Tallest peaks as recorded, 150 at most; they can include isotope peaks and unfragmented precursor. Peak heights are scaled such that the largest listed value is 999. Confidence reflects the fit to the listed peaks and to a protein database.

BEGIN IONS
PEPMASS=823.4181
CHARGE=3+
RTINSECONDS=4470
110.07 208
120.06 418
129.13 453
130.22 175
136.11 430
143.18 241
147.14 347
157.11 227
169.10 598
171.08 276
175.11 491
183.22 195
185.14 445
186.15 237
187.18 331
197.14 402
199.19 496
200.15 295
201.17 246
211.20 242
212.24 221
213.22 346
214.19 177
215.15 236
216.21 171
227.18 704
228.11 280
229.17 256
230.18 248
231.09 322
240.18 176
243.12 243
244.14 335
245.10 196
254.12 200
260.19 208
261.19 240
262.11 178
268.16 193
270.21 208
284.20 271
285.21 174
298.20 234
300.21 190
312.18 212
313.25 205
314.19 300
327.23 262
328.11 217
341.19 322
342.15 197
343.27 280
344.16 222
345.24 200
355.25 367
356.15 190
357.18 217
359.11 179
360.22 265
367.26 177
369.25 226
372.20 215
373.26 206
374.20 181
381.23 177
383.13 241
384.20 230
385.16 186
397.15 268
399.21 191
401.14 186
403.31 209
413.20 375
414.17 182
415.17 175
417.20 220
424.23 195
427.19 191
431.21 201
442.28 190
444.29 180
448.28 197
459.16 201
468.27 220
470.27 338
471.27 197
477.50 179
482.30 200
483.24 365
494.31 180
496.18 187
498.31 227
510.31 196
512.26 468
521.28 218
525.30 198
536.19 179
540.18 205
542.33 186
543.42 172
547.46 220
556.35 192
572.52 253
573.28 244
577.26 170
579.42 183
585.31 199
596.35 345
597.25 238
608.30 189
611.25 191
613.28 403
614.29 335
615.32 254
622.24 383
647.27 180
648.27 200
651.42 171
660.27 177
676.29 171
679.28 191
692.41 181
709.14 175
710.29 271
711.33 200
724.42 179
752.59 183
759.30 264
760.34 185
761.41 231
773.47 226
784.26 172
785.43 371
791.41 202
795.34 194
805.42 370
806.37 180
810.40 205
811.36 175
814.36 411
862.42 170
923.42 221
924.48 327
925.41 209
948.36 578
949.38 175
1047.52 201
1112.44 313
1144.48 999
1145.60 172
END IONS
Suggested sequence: [+26.0157]-AEQQLDKDSAIVPVYYYVNAR
ID confidence: fairly high
Next best: none found
Modifications: an acetaldehyde adduct on the N-terminus | Precursor mass error: -2.4 ppm | Matched intensity: 20% | Measured neutral mass: 2467.232 Da | Residues the ladder does not order: A1-E2, D6-I11, N19-A20
What each peak is:
Y immonium 136.11
y1 175.11
a2 199.19
b2 227.18
a3 327.23
b3 355.25
y3 360.22
y4 459.16
b4 483.24
b5 596.35
b11 2+ 613.28
y5 or y10 2+ 622.24
y6 785.43
y7 948.36
y7 isotope 949.38
y8 1047.52
b10 or b19 2+ 1112.44
y9 1144.48
y9 isotope 1145.60

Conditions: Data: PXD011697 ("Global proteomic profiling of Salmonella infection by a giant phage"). Species: Salmonella phage SPN3US. Sample conditions: material: cells; medium: M9CA medium with glucose. Proteolytic enzyme: trypsin. The spectra were recorded on Orbitrap Fusion Lumos. The fragment scans are low resolution (about ±0.5 m/z).